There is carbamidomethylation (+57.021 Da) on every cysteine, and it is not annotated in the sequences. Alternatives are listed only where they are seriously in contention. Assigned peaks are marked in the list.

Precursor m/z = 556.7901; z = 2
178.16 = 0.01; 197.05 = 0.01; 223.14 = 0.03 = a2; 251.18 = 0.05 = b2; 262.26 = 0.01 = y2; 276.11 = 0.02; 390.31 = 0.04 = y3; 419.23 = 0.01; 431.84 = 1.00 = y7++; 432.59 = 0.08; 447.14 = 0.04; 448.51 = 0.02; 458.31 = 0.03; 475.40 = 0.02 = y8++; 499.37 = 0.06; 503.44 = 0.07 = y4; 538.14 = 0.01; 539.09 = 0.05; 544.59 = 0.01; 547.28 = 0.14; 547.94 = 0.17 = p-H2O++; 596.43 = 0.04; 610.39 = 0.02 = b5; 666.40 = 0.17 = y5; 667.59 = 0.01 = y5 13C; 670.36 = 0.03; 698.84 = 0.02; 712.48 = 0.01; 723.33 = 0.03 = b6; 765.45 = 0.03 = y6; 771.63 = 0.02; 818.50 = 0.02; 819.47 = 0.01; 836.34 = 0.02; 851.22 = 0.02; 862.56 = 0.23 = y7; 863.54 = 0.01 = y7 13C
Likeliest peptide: YSPVYLQSR [99%]
Calculated monoisotopic mass: 1111.5662 Da | Precursor error: -0.5 ppm | Bonds covered: 7 of 8 | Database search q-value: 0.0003 | Neutral mass: 1111.566 Da

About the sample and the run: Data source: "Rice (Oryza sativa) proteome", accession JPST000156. organism=Oryza sativa. The sample: material: undifferentiated cultured cells; extract: tryptic digest. Digested with trypsin. Acquisition instrument: LTQ Orbitrap. Fragments were measured at unit resolution, so match them within 0.5 m/z.